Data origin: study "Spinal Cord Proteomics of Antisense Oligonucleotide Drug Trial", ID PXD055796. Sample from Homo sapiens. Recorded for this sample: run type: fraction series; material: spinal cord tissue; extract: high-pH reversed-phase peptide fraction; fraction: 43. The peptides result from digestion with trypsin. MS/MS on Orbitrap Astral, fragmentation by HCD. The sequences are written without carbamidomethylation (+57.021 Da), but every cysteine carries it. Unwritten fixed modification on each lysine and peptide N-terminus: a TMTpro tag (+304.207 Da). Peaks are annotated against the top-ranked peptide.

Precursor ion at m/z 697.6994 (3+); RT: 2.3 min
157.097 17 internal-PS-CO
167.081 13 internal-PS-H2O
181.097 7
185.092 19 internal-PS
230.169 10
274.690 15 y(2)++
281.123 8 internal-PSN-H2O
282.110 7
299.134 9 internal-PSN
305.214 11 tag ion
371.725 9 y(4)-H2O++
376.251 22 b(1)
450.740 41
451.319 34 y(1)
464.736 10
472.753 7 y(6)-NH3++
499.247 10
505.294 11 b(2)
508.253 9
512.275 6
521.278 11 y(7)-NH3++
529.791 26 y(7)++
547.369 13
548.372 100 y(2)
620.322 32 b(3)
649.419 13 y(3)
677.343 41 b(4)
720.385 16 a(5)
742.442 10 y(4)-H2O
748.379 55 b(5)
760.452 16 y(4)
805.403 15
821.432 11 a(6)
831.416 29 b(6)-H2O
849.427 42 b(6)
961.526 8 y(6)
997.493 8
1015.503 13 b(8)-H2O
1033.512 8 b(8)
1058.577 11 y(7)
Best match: AEDGATPSPSNE(-18.01)TPK
Posterior probability: 0.80
Alternative assignments: AEDGATPSPS(-18.01)NETPK, probability 0.05
Localization is not certain.